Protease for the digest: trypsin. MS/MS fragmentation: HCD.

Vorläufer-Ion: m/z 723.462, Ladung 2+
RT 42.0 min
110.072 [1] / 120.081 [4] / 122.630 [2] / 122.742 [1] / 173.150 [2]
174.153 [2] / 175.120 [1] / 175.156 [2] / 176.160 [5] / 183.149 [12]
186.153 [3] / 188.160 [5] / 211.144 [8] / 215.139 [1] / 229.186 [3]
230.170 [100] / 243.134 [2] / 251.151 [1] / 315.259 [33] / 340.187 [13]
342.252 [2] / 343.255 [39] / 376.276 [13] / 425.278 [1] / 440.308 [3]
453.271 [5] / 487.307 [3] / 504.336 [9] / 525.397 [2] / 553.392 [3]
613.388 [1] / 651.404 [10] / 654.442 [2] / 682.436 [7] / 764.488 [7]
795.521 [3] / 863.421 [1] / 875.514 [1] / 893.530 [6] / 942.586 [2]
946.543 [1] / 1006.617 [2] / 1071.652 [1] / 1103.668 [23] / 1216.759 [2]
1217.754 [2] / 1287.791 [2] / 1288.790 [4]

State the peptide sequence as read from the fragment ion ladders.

The precursor's neutral mass is 1444.909 Da, given m/z 723.462 and charge 2+.

With water plus a proton (19.018) as the starting point, the y ladder from the C-terminus reads:
y1 376.276: +357.258 = K(+229.16)
y2 504.336: +128.060 = Q
y3 651.404: +147.068 = F
y4 764.488: +113.084 = L/I
y5 893.530: +129.042 = E
y6 1006.617: +113.087 = L/I
y7 1103.668: +97.051 = P
Step from the last y ion to MH+: 342.25 = L/I with the terminal +229.16

b series, read from the N-terminus, beginning at a proton (1.007):
b1 343.255: +342.248 = L/I with the terminal +229.16
b2 440.308: +97.053 = P
b3 553.392: +113.084 = L/I
b4 682.436: +129.044 = E
b5 795.521: +113.085 = L/I
b6 942.586: +147.065 = F
MH+ less water exceeds the last b ion by 485.32, corresponding to a gap that could be K(+229.16) + Q

(+229.16)-LPIELFQK(+229.16), calculated mass 1444.906 Da, is the peptide that was matched. The mass differences alone cannot distinguish L from I.

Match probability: 99%
Ion assignments: 120.081: Imm-F, 183.149: int(PI-CO), 211.144: int(PI), 215.139: int(IE-CO), 230.170: whole tag, 243.134: int(IE), 315.259: a1, 340.187: int(PIE), 343.255: b1, 376.276: y1, 440.308: b2, 453.271: int(PIEL), 487.307: y2-NH3, 504.336: y2, 525.397: a3, 553.392: b3, 651.404: y3, 654.442: a4, 682.436: b4, 764.488: y4, 795.521: b5, 875.514: y5-H2O, 893.530: y5, 942.586: b6, 1006.617: y6, 1103.668: y7